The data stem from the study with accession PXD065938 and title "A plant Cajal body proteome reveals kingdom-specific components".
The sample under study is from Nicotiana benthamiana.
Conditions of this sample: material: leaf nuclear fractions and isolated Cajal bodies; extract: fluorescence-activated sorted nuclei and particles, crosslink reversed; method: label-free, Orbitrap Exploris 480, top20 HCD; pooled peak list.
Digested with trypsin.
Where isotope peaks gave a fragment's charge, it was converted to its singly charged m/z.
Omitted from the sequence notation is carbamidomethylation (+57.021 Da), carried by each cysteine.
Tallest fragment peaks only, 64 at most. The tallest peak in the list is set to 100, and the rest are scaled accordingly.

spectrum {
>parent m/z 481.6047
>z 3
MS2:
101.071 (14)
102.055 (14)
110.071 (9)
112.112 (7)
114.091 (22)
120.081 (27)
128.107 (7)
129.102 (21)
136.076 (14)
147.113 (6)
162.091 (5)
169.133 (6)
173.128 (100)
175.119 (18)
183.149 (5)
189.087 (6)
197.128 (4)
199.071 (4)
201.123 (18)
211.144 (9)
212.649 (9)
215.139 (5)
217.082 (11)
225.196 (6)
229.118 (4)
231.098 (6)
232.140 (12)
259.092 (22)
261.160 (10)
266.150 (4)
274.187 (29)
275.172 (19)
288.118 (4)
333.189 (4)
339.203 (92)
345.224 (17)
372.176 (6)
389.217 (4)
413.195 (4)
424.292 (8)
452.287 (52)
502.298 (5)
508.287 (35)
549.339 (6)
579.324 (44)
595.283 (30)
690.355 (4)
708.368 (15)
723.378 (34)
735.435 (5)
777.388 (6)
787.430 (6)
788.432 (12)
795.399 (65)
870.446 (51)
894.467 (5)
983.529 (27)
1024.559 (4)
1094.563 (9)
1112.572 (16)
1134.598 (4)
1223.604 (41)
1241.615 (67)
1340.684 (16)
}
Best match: (+26.02)-IAQIPVSEAYLGR
Certainty: 90%
Other contenders: none
Mods: an acetaldehyde adduct on the N-terminus | Mass error: -0.4 ppm | Explained intensity: 39% | Bonds covered: 11 of 12 | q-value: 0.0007 | Measured neutral mass: 1441.792 Da
Peaks accounted for: 175.119 = y1, 232.140 = y2, 345.224 = y3, 508.287 = y4, 579.324 = y5, 708.368 = y6, 795.399 = y7, 894.467 = y8, 211.144 = b2, 339.203 = b3, 452.287 = b4, 549.339 = b5, 735.435 = b7, 690.355 = y6-H2O, 777.388 = y7-H2O, 112.112 = a1, 183.149 = a2, 424.292 = a4, 288.118 = int(SEA), 101.071 = imm Q, 102.055 = imm E, 136.076 = imm Y